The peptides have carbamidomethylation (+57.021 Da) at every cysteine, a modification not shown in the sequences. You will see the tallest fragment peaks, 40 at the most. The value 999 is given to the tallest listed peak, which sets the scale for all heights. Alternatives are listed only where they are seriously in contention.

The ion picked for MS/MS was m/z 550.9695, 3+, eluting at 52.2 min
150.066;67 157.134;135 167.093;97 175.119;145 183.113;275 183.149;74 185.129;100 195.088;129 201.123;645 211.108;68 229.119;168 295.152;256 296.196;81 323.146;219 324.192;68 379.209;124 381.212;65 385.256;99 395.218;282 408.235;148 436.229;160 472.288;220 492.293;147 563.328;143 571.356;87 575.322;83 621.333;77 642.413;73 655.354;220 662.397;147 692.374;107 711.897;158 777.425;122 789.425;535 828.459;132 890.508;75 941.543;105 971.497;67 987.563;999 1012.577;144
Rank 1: EVLGAGHPIDVALFGR
Confidence: secure
PTMs: none
Monoisotopic mass: 1649.8889 Da
Cleavages seen: 10 of 15
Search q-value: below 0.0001
Source protein: Type I-E CRISPR-associated protein Cas7/Cse4/CasC (FRAAL0455, Q0RTG8)
Location: 153-168
Taxon: Frankia alni
Order not shown by the fragments: E1-V2, G4-H7, F14-G15
Fragment matches: 175.119: y1 | 379.209: y3 | 492.293: y4 | 563.328: y5 | 662.397: y6 | 777.425: y7 | 890.508: y8 | 987.563: y9 | 655.354: y13²⁺ | 711.897: y14²⁺ | 229.119: b2 | 211.108: b2-H2O | 324.192: b3-H2O | 381.212: b4-H2O | 971.497: b10-H2O | 201.123: a2 | 157.134: int(AL-CO) | 167.093: int(GH-CO) | 185.129: int(AL) | 195.088: int(GH) | 323.146: int(GAGH)

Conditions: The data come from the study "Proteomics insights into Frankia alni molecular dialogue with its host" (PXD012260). organism=Frankia alni ACN14a. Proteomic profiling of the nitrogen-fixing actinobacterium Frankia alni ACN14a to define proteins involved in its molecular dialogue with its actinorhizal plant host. The protease used was trypsin. Acquisition was done on Q Exactive.